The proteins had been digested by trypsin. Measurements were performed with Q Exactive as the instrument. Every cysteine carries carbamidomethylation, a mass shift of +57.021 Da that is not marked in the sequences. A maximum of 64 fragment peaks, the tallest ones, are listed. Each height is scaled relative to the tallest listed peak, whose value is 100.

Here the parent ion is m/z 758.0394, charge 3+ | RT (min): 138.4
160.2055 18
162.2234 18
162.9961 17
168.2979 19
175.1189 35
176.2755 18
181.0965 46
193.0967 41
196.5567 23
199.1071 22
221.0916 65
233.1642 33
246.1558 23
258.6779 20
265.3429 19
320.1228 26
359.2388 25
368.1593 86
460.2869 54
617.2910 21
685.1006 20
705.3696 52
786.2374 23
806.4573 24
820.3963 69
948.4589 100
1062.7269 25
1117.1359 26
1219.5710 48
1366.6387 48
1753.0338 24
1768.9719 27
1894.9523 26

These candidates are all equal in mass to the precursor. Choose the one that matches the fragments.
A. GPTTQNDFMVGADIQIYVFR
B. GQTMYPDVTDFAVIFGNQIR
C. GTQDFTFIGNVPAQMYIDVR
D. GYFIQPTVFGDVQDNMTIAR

Pick D, GYFIQPTVFGDVQDNMTIAR. Number of matched b and y ions: 1 for A, 1 for B, 1 for C and 11 for D.

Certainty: 99%
Explained peaks: 948.4589: y8+, 368.1593: b3+, 820.3963: y7+, 221.0916: b2+, 460.2869: y4+, 705.3696: y6+, 1366.6387: y12+, 1219.5710: y11+, 181.0965: internal PT-H2O, 193.0967: a2+, 175.1189: y1+, 320.1228: internal FGD, 359.2388: y3+, 246.1558: y2+, 199.1071: internal PT, 617.2910: internal PTVFGD